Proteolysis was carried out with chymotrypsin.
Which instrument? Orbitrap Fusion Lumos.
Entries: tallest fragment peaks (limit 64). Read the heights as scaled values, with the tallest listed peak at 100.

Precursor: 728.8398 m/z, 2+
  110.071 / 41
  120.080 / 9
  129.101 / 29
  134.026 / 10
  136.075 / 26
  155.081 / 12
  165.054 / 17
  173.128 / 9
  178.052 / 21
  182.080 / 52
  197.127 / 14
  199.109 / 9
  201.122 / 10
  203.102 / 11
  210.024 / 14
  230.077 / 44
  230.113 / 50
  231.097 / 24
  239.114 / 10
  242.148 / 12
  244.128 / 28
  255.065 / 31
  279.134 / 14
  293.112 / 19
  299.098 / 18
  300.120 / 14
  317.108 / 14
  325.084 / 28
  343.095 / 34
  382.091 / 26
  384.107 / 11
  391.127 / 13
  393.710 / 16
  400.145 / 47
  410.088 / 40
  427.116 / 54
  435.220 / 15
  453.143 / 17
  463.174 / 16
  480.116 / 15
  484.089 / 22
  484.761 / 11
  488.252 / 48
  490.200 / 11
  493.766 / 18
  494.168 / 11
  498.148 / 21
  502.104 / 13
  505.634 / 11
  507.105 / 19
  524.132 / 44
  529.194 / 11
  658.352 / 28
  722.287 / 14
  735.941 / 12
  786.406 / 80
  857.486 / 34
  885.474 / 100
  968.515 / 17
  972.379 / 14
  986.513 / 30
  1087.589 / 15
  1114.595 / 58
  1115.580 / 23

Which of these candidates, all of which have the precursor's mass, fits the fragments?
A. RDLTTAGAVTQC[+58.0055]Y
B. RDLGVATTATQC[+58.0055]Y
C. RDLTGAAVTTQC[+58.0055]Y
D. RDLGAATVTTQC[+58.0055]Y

Choice A (RDLTTAGAVTQC[+58.0055]Y). Matches (b and y ions) = 9 for A, 6 for B, 6 for C and 6 for D.

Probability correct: 0.99
Matched peaks: 182.08 y1; 343.10 y2; 658.35 b6; 786.41 b8; 393.71 b8++; 885.47 b9; 986.51 b10; 493.77 b10++; 1114.60 b11; 325.08 y2-H2O; 453.14 y3-H2O; 968.52 b10-H2O; 484.76 b10-H2O++; 857.49 a9; 230.11 int. TAG; 391.13 int. TQC[+58.0055]; 490.20 int. VTQC[+58.0055]; 136.08 immonium Y